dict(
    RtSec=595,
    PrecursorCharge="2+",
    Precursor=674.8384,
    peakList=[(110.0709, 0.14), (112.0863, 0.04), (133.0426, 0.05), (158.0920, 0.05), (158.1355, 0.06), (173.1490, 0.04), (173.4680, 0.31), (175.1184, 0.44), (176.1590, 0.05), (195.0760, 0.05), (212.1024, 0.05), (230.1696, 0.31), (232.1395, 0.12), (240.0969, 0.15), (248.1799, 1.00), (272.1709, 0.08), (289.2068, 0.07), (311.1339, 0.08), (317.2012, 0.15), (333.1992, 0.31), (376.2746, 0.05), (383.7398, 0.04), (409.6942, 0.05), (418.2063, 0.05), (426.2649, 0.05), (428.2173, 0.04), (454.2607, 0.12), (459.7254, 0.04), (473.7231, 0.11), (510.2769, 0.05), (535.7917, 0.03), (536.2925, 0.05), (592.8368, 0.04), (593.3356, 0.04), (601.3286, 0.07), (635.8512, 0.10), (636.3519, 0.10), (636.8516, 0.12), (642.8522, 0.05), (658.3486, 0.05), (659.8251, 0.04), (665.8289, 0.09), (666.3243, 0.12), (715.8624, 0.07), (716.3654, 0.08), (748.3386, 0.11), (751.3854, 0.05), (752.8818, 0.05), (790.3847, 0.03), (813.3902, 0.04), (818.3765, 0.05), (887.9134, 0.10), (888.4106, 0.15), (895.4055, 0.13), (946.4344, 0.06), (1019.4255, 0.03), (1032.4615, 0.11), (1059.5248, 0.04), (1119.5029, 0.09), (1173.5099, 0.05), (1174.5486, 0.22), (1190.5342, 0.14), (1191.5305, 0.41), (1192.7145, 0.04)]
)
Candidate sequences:
1. [TMT6plex]-SHFGC[Carbamidomethyl]QIDR: 0.90
Mods: a TMT 6/10/11-plex tag on the N-terminus and carbamidomethylation on C5; Formula: C54[13C]4H90N17[15N]O17S; Theoretical neutral mass: 1347.6557 Da; Matched intensity: 37%; Source protein: Uncharacterized protein (CTHT_0005950, G0RYA0); Protein positions: 83-91; Stretches of unproven order: none
Ion assignments:
175.12  y1
748.34  y6
895.41  y7
1032.46  y8
317.20  b1
454.26  b2
601.33  b3
658.35  b4
818.38  b5
409.69  b5^2+
946.43  b6
473.72  b6^2+
1059.52  b7
1174.55  b8
158.09  y1-17
289.21  a1
426.26  a2
790.38  a5
665.83  precursor-18^2+
666.32  precursor-17^2+
110.07  imm H
112.09  imm R-17
133.04  imm C(cam)
230.17  intact tag

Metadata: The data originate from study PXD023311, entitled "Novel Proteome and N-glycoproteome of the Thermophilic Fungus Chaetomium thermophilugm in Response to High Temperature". The sample is from Thermochaetoides thermophila. Conditions of this sample: strain: CGMCC 3.17990; material: mycelium; medium: CCM medium; time: 3 days growth; temperature: 30, 50 and 55 °C mixed in one TMT set; fraction: 1. Protein cleavage by trypsin. Instrument = Q Exactive Plus; fragmentation = HCD.